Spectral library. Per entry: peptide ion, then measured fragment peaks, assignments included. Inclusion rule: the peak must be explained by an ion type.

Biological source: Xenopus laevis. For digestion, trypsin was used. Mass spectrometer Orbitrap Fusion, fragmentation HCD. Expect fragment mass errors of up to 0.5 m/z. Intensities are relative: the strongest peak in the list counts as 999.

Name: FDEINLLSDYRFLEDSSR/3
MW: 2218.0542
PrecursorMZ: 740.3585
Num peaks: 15
120.24 606 imm. F
136.04 898 imm. Y
175.07 730 y1
245.15 517 y2-NH3 or b2-H2O
263.11 561 b2
446.21 401 y4-H2O
586.85 999 y9++
602.33 419 b5-NH3
688.24 497 y6-H2O or y11++
744.63 783 y12++
857.67 989 y14++
905.51 480 y15-H2O++
914.81 734 y15++
979.13 590 y16++
1036.69 533 y17++
ID confidence: high

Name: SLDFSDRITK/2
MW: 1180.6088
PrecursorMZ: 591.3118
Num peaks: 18
129.14 246 y1-H2O
147.16 173 y1
173.06 999 a2
201.07 338 b2
248.20 79 y2
316.10 221 b3
433.81 134 y7++
491.40 224 y8++
517.23 98 y4
582.44 131 precursor-H2O++
719.23 182 y6
821.45 56 b7
866.33 314 y7
867.40 201 y7 M+1
963.40 68 y8-H2O
981.34 563 y8
982.45 414 y8 M+1
1035.39 51 b9
ID confidence: high

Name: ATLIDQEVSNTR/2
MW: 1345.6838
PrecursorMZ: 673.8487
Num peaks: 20
173.14 126 b2
175.09 124 y1
268.11 746 b3-H2O
286.20 171 b3
371.32 79 a4
390.28 77 y3
477.23 269 y4
576.26 315 y5
577.26 92 y5 M+1
625.34 163 b6-NH3
705.35 256 y6
706.38 101 y6 M+1
816.33 124 y7-NH3
833.33 415 y7
834.46 180 y7 M+1
948.36 999 y8
949.39 517 y8 M+1
1061.48 458 y9
1062.54 283 y9 M+1
1174.60 129 y10
ID confidence: high